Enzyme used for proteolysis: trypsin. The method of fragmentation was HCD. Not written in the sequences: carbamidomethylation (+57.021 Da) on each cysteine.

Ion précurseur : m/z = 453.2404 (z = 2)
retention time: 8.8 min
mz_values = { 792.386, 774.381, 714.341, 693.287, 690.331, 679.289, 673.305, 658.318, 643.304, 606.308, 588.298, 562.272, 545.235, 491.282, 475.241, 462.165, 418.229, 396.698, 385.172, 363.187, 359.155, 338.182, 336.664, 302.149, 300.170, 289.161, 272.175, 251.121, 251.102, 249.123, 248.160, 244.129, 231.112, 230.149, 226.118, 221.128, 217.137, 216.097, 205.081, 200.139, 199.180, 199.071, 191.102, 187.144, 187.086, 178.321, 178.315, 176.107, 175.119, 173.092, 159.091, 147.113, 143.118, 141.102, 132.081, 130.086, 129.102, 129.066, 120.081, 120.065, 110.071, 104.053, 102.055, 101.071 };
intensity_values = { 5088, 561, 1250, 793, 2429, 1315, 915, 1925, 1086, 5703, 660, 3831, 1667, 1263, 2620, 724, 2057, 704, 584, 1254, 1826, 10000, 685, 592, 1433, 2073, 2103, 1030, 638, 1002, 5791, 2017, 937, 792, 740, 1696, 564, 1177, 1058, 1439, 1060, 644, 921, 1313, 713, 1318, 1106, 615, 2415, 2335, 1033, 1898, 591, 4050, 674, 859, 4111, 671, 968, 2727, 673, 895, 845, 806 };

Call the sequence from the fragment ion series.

The precursor appears at m/z 453.2404 with charge 2+; its neutral mass is 904.466 Da.

y series | from C-terminus | start H2O + H+ (19.018):
y1 147.113: +128.095 = K
y2 248.160: +101.047 = T
y3 363.187: +115.027 = D
y4 491.282: +128.095 = K
y5 606.308: +115.026 = D
y6 792.386: +186.078 = W
From the final y ion to the full peptide (MH+): 113.09 = L/I

b fragments, read from the N-terminus, starting with one proton (1.007):
b2 300.170: +299.163 = a gap, perhaps L/I + W
b(n) 658.318: +358.148 = a gap, left open
End of the b ladder to MH+ - H2O: 229.14 = a gap, perhaps K + T

LWDKDTK is the matched peptide, and its calculated mass is 904.465 Da. The ladders do not distinguish L from I.

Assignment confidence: very high
Assigned peaks: 129.102 -> y1-H2O, 130.086 -> y1-NH3, 147.113 -> y1, 159.091 -> immonium W, 230.149 -> y2-H2O, 248.160 -> y2, 272.175 -> a2, 300.170 -> b2, 359.155 -> int(DKD), 363.187 -> y3, 396.698 -> y6++, 491.282 -> y4, 545.235 -> int(WDKD), 588.298 -> y5-H2O, 606.308 -> y5, 658.318 -> b5, 774.381 -> y6-H2O, 792.386 -> y6